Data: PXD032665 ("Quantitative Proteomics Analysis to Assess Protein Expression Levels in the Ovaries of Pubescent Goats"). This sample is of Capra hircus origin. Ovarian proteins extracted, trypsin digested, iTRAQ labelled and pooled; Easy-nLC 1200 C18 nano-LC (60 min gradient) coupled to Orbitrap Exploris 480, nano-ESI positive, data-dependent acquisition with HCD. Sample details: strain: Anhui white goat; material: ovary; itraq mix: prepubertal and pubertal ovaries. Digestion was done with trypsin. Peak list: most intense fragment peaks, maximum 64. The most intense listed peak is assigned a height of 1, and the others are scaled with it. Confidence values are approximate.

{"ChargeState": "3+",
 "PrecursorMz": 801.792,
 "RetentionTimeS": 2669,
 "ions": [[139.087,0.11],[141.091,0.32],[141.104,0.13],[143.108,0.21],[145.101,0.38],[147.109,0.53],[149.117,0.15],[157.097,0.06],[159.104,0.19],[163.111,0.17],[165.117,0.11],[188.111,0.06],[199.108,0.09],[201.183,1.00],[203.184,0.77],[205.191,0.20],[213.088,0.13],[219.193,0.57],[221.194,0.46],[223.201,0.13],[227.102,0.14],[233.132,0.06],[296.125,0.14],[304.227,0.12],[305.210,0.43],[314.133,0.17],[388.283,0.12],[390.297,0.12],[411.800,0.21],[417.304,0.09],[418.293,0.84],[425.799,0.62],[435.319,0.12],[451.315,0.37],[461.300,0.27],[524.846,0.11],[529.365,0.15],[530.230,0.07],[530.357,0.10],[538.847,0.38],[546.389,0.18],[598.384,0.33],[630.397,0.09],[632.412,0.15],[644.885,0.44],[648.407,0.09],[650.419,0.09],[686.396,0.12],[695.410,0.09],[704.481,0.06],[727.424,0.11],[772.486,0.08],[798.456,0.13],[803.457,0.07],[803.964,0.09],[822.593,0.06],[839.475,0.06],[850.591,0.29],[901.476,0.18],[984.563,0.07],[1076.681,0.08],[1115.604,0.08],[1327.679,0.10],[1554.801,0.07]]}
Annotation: tag ion 305.210, int. PDT 314.133, a1 390.297, b1 418.293, b2++ 425.799, y1 451.315, b4++ 538.847, y2 598.384, b6++ 644.885, b7++ 695.410, y3 727.424, y4 798.456, b9++ 803.457, b9++ isotope 803.964, a2 822.593, b2 850.591, y5 901.476, b4 1076.681, y7 1115.604, y9 1327.679
Peptide call: (+304.21)-LK(+304.21)PEPDTLCAEFK(+304.21) 99%
Matched intensity: 37% | Order not shown by the fragments: P3-E4, P5-D6